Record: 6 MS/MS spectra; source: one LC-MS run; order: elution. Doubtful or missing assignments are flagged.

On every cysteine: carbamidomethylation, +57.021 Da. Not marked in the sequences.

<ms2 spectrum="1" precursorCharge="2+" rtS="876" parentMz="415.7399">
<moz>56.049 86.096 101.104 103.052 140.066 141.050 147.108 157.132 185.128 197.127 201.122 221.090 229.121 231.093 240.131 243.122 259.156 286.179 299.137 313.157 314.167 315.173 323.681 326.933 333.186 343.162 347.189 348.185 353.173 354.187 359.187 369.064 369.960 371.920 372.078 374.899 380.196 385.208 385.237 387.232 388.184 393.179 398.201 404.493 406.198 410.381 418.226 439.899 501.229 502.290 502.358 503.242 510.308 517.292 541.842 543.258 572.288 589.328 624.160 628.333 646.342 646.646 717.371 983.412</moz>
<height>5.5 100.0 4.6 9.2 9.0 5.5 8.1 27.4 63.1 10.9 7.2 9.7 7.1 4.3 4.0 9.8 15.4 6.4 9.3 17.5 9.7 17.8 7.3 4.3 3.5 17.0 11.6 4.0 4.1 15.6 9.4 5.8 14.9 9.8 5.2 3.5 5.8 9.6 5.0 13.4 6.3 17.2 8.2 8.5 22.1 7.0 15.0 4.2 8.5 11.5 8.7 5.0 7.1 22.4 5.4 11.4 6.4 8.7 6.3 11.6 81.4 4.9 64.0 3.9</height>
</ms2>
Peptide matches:
1. LAEVAAEK (0.35)
2. anything else (0.65)
Peak labels:
L/I immonium 86.096
a2+ 157.132
b2+ 185.128
y5++ 259.156
a3+ 286.179
b3+ 314.167
y3+ 347.189
y7++ 359.187
y4+ 418.226
y5+ 517.292
y6-H2O+ 628.333
y6+ 646.342
y7+ 717.371

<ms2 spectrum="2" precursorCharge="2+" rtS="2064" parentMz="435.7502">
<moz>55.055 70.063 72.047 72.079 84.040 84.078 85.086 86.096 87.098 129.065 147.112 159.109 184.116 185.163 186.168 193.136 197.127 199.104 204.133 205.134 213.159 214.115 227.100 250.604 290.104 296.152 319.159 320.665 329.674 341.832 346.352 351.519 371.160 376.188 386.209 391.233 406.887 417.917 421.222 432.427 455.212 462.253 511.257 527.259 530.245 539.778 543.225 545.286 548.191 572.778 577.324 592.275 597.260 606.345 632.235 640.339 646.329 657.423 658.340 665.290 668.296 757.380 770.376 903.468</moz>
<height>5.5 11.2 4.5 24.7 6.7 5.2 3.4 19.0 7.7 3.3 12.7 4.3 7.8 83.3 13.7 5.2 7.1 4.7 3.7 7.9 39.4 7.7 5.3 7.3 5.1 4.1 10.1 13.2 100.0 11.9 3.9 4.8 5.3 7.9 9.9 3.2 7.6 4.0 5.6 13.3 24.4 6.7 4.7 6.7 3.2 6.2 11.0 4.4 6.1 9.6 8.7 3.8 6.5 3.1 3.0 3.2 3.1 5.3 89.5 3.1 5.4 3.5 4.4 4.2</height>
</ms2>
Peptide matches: unidentified

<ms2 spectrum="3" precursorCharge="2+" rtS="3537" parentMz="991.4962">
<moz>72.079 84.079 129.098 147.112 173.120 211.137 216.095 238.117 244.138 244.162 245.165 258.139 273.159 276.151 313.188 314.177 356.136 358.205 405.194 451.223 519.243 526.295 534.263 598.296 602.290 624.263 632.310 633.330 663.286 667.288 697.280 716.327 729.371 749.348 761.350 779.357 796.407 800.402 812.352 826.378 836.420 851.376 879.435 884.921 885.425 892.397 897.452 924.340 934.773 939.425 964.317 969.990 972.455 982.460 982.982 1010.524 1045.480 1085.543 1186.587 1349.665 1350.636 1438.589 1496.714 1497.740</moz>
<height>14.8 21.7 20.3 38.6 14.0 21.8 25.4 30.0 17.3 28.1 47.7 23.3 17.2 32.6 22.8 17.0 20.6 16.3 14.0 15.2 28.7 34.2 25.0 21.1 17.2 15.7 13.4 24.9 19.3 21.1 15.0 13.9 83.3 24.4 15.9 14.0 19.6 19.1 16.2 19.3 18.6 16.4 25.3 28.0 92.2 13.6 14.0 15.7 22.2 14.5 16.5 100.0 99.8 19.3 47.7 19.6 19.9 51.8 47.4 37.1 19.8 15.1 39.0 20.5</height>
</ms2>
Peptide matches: no confident match

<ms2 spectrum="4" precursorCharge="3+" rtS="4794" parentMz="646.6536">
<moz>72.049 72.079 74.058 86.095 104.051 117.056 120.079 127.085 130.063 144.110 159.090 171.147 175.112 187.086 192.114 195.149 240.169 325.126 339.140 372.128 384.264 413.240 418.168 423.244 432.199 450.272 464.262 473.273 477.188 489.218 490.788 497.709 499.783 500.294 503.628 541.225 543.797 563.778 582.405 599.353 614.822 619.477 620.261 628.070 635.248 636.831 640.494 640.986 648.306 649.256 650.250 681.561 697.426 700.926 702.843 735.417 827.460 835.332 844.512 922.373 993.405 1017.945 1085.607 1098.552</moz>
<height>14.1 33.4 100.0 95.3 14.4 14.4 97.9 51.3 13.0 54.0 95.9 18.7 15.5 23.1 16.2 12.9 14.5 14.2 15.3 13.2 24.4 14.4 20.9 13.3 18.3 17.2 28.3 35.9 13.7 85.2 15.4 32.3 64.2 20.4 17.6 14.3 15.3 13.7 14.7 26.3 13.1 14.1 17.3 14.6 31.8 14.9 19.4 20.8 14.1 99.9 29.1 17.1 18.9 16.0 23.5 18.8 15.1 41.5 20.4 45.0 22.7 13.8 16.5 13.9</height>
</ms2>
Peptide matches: unidentified

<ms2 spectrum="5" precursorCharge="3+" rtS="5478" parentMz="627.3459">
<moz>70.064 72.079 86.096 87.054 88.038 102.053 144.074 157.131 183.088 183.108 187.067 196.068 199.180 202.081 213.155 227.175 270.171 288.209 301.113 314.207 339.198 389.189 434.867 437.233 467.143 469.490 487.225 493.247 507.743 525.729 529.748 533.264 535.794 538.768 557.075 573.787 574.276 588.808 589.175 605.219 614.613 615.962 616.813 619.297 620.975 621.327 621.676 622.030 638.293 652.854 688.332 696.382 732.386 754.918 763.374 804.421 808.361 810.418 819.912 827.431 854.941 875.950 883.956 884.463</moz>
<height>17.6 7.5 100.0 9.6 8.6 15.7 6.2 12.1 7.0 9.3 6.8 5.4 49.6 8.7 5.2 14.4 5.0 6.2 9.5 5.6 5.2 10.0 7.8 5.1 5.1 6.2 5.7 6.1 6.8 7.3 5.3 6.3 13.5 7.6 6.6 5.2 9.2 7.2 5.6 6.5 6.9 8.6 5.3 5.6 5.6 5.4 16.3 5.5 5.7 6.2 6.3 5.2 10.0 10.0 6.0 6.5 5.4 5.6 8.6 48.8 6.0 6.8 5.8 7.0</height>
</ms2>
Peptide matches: no confident match

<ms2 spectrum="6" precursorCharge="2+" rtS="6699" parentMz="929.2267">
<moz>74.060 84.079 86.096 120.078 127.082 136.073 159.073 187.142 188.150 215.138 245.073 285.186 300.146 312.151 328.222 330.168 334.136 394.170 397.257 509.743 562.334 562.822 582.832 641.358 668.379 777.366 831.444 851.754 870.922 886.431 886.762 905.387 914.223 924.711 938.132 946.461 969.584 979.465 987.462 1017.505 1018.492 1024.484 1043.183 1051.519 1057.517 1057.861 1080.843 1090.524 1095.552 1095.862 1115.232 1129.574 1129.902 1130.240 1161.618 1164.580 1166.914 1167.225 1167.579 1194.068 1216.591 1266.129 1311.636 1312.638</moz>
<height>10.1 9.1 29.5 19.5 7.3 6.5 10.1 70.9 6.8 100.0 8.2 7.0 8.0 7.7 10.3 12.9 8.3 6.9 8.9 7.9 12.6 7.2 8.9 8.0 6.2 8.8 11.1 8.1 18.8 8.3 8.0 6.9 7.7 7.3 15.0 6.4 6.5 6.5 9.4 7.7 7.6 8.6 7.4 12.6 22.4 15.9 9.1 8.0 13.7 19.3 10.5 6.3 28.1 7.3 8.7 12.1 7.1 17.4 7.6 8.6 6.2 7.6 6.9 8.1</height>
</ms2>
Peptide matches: no reliable match

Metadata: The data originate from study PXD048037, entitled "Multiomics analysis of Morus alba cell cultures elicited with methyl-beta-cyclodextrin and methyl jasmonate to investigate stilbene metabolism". The sample was taken from Morus alba. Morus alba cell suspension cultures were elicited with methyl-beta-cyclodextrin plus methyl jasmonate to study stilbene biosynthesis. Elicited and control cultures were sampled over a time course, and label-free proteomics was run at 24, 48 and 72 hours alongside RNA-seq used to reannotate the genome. The sample: material: suspension culture cells; extract: total protein, phenol extraction, tryptic digest. Digestion of the proteins employed trypsin. For these measurements the instrument was 6550 iFunnel Q-TOF LC/MS and fragmentation was done by CID.